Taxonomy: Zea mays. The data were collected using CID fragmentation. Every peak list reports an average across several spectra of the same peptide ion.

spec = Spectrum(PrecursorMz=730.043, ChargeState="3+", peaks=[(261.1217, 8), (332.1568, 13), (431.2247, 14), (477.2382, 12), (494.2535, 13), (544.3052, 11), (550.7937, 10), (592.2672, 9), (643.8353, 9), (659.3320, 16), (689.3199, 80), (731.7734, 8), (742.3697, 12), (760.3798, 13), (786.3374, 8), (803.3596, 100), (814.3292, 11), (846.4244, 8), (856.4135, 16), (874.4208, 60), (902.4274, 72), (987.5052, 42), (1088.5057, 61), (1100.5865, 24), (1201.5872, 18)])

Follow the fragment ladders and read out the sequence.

The 3+ precursor ion, m/z 730.043, has neutral mass 2187.107 Da.

Here is the y series, read from the C-terminus and starting from water plus a proton (19.018):
y? 477.2382: +458.2204 = a gap of unknown composition
y? 592.2672: +115.0290 = D
y? 689.3199: +97.0527 = P
y? 803.3596: +114.0397 = N
y? 902.4274: +99.0678 = V
y? 1088.5057: +186.0783 = W
y? 1201.5872: +113.0815 = L/I
Mass difference, last y ion to MH+: 986.53 = a gap of unknown composition

The b-ion series, read from the N-terminus, with a start of 1.007 (one proton):
b2 261.1217: +260.1144 = possibly L/I + M(+15.99), or P + Y
b3 332.1568: +71.0351 = A
b4 431.2247: +99.0679 = V
b5 544.3052: +113.0805 = L/I
b6 659.3320: +115.0268 = D
b7 760.3798: +101.0478 = T
b8 874.4208: +114.0410 = N
b9 987.5052: +113.0844 = L/I
b10 1100.5865: +113.0813 = L/I

Combined: [260.1144]AVLDTNLLWVNPD[458.2204]. These steps give only the mass of each gap. Mass does not tell L from I, so L stands for either.

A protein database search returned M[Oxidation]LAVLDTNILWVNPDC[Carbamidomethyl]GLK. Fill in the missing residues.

- M[Oxidation]L: calculated 260.119, observed 260.1144
- C[Carbamidomethyl]GLK: calculated 458.231, observed 458.2204
Calculated mass 2187.107 Da; observed 2187.107 Da.

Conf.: 99%
Identified fragments: [(261.1217, "b2+"), (332.1568, "b3+"), (431.2247, "b4+"), (477.2382, "y4+"), (544.3052, "b5+"), (592.2672, "y5+"), (659.3320, "b6+"), (689.3199, "y6+"), (742.3697, "b7-H2O+"), (760.3798, "b7+"), (786.3374, "y7-NH3+"), (803.3596, "y7+"), (846.4244, "a8+"), (856.4135, "b8-H2O+"), (874.4208, "b8+"), (902.4274, "y8+"), (987.5052, "b9+"), (1088.5057, "y9+"), (1100.5865, "b10+"), (1201.5872, "y10+")]